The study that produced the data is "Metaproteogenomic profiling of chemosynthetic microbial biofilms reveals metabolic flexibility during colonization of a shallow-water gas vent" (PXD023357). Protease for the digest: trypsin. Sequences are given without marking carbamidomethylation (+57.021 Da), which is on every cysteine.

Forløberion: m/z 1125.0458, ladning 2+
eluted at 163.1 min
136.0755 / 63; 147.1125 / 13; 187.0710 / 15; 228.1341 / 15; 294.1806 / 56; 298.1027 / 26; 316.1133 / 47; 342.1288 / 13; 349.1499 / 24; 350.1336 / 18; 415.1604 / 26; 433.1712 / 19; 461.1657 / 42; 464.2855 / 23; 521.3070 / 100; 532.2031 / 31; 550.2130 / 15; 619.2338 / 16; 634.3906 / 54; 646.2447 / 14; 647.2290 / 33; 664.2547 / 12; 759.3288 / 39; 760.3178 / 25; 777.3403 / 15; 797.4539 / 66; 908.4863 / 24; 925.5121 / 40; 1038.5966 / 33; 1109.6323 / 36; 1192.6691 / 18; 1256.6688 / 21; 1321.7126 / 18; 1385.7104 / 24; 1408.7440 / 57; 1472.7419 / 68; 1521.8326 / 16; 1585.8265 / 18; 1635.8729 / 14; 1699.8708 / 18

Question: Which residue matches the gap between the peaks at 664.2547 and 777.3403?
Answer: The observed gap, 113.0856, agrees with the residue mass of leucine or isoleucine (L/I), 113.0841.

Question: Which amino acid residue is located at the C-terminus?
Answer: It is lysine (K).

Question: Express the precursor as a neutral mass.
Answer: Multiplying (m/z − 1.00728) by 2 gives a neutral mass of 2248.077 Da.

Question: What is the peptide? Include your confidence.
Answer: EGEYANLSEM[Oxidation]ALQYLGGIFK - 0.99

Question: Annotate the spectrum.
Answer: 521.3070 is y5+ | 1472.7419 is y13+ | 797.4539 is y7+ | 136.0755 is Imm-Y | 1408.7440 is y13-CH4SO+ | 294.1806 is y2+ | 634.3906 is y6+ | 316.1133 is b3+ | 461.1657 is b4-H2O+ | 925.5121 is y8+ | 759.3288 is b7-H2O+ | 1109.6323 is y10+ | 647.2290 is b6-NH3+ | 1038.5966 is y9+ | 532.2031 is b5-H2O+ | 298.1027 is b3-H2O+ | 760.3178 is b7-NH3+ | 1385.7104 is y12+ | 908.4863 is y8-NH3+ | 349.1499 is internal YAN | 464.2855 is y4+ | 1256.6688 is y11+ | 1321.7126 is y12-CH4SO+ | 1585.8265 is y14+ | 1192.6691 is y11-CH4SO+ | 350.1336 is internal GEY | 1699.8708 is y15+ | 1521.8326 is y14-CH4SO+ | 777.3403 is b7+ | 228.1341 is internal NL | 187.0710 is b2+ | 550.2130 is b5+ | 1635.8729 is y15-CH4SO+ | 646.2447 is b6-H2O+ | 147.1125 is y1+ | 664.2547 is b6+

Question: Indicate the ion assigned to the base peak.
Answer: The signal at m/z 521.3070 is annotated y5+: the last 5 residues (GGIFK), charge 1+.

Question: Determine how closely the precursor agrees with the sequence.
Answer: Theory gives m/z 1125.0434; the error is then +2.2 ppm.

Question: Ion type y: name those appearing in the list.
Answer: y1, y2, y4, y5, y6, y7, y8, y9, y10, y11, y12, y13, y14 and y15.